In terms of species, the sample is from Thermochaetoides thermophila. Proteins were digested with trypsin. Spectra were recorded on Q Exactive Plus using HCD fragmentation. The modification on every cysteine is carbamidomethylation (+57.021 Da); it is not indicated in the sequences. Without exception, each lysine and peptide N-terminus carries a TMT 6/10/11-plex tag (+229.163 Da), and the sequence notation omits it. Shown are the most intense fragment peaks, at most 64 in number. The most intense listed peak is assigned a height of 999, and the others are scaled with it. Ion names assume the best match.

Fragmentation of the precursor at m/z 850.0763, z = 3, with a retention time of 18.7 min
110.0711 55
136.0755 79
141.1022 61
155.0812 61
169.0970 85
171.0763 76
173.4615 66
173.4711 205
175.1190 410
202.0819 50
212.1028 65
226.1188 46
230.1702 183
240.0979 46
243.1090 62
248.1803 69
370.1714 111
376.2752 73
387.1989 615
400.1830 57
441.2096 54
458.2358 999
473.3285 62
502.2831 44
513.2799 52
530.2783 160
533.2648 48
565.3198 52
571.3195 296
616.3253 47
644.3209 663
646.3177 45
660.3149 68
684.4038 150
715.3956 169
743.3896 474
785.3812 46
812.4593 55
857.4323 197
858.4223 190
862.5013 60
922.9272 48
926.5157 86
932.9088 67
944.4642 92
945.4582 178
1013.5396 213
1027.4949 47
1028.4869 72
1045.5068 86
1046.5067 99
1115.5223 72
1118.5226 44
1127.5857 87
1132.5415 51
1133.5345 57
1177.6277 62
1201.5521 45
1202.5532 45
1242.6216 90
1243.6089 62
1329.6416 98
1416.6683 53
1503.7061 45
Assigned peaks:
ion	m/z
y(1) +R	175.1190
y(3) +PD	387.1989
y(4) +A	458.2358
y(5) +I	571.3195
y(6) +L	684.4038
y(7) +Q	812.4593
y(9) +SN	1013.5396
y(10) +N	1127.5857
y(12) +SN(deam)	1329.6416
y(13) +S	1416.6683
y(14) +S	1503.7061
b(3) +DNA	530.2783
b(4) +N	644.3209
b(5) +V	743.3896
b(6) +N	857.4323
b(7) +S	944.4642
b(8) +T	1045.5068
b(9) +S	1132.5415
y(3)-NH3	370.1714
y(4)-NH3	441.2096
b(8)-H2O	1027.4949
b(8)-NH3	1028.4869
b(9)-NH3	1115.5223
b(10)-NH3	1202.5532
a(3)	502.2831
a(4)	616.3253
a(5)	715.3956
int AP-CO	141.1022
int AP	169.0970
int NS	202.0819
int NQ	243.1090
tag ion	230.1702
b(8) isotope	1046.5067
Interpretation: DNANVNSTSSSN(deam)NSNQLIAPDR (confidence 0.85); else DNANVNSTSSSNN(deam)SNQLIAPDR (confidence 0.15)
The site of the modification is ambiguous.
Share of listed intensity explained: 72%
Bonds covered: 16 of 21
Protein's organism: Chaetomium thermophilum
Neutral mass: 2547.207 Da
Stretches of unproven order: D1-A3, S11-N12, S14-N15, P20-D21